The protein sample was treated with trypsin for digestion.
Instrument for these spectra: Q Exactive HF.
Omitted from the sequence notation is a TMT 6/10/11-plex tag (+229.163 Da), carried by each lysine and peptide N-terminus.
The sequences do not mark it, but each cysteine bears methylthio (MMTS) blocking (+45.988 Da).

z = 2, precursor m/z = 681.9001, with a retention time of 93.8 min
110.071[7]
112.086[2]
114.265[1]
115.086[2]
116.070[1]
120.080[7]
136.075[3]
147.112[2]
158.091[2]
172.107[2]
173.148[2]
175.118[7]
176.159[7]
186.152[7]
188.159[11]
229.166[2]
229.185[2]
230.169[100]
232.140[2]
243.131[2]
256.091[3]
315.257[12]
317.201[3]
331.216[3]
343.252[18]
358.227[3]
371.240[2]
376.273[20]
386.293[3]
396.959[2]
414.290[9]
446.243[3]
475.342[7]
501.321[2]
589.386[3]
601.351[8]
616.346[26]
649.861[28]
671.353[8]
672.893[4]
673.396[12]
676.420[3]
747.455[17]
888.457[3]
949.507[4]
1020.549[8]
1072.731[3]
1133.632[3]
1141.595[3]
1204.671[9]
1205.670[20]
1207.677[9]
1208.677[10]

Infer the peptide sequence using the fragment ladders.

The 2+ precursor ion, m/z 681.9001, has neutral mass 1361.786 Da.

y ions in order from the C-terminus, measured from water plus a proton (19.018):
y1 376.273: +357.255 = K(+229.16)
y2 475.342: +99.069 = V
y3 589.386: +114.044 = N
y4 676.420: +87.034 = S
y5 747.455: +71.035 = A
y7 949.507: +202.052 = a gap, perhaps D + S
y8 1020.549: +71.042 = A
Interval from the last y ion to the full peptide (MH+): 342.24 = L/I with the terminal +229.16

b ions read from the N-terminal end; the starting point is a proton (1.007):
b1 343.252: +342.245 = L/I with the terminal +229.16
b2 414.290: +71.038 = A
b3 501.321: +87.031 = S
b4 616.346: +115.025 = D
b 888.457: +272.111 = residues left unassigned
Last b -> MH+ - H2O (whole peptide): 456.33 = a gap, perhaps K(+229.16) + V

The peptide in the match is LASDASNVK, at 1361.792 Da by calculation. Note that the steps do not separate L from I.

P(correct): 0.99
Labelled peaks: [(230.169, "tag ion"), (616.346, "b4"), (376.273, "y1"), (343.252, "b1"), (747.455, "y5"), (673.396, "prec-NH3^2"), (315.257, "a1"), (414.290, "b2"), (1020.549, "y8"), (475.342, "y2"), (949.507, "y7"), (672.893, "prec-H2O^2"), (888.457, "b7"), (676.420, "y4"), (589.386, "y3"), (386.293, "a2"), (501.321, "b3")]